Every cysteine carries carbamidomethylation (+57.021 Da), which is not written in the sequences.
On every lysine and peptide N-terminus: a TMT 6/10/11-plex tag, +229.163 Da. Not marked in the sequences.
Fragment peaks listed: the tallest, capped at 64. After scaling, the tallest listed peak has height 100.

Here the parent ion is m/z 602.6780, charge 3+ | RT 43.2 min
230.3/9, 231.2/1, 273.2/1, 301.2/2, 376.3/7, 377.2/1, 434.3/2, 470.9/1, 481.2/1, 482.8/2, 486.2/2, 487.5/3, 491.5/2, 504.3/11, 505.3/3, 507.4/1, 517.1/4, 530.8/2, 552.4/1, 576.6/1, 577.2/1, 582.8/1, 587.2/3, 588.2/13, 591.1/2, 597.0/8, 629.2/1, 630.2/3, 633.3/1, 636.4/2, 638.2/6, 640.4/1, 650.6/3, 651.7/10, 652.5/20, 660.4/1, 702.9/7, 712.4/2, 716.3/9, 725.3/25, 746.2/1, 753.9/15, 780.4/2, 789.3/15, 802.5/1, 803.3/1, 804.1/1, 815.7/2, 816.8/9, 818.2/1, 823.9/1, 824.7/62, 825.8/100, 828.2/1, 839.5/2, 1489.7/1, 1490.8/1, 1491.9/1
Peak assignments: nothing assigned
Peptide: no confident match
Neutral mass: 1805.012 Da

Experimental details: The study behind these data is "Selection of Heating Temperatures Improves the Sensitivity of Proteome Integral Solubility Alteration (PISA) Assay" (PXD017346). This one is from Homo sapiens. The sample: material: cell line lysate. The protease here was trypsin. Tandem mass spectra were obtained on Orbitrap Fusion by means of CID fragmentation. Expect fragment mass errors of up to 0.5 m/z.